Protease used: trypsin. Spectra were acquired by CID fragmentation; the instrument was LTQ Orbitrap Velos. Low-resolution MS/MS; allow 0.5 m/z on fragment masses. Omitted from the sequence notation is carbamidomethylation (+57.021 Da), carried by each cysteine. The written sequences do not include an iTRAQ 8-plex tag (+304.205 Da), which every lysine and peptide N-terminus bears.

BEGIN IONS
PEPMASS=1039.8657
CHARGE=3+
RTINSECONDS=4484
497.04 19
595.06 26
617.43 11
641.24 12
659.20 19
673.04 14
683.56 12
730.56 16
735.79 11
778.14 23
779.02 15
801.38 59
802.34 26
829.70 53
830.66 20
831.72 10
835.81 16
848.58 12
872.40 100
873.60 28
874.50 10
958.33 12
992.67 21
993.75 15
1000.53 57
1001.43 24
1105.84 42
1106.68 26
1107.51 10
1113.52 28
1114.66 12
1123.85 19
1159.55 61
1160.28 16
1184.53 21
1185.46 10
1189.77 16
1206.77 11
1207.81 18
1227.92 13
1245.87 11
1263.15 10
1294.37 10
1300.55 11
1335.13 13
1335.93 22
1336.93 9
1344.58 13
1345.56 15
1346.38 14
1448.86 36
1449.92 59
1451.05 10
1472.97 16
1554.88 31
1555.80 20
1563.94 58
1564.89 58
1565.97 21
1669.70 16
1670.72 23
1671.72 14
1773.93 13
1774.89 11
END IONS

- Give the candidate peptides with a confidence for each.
  ALGAIVYITEIDPICALQACM[Oxidation]DGFR - 0.99

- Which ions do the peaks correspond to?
  b4 (617.43), y5 (641.24), y11^2 (673.04), b5 (730.56), y13^2 (778.14), y6 (801.38), y6 isotope (802.34), b6 (829.70), b6 isotope (830.66), y14^2 (835.81), y7 (872.40), y7 isotope (873.60), b7 (992.67), b7 isotope (993.75), y8 (1000.53), y8 isotope (1001.43), b8 (1105.84), b8 isotope (1106.68), y9 (1113.52), y9 isotope (1114.66), b18^2 (1123.85), b19^2 (1159.55), y10 (1184.53), y10 isotope (1185.46), b9 (1206.77), b10 (1335.93), b10 isotope (1336.93), y11 (1344.58), b11 (1448.86), y13 (1554.88), y13 isotope (1555.80), b12 (1563.94), b12 isotope (1564.89), y14 (1669.70), b14 (1773.93), b14 isotope (1774.89)

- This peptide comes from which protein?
  S-adenosylhomocysteine hydrolase-like protein 1 (Ahcyl1, B5DFN2, Rattus norvegicus), residues 285 to 309.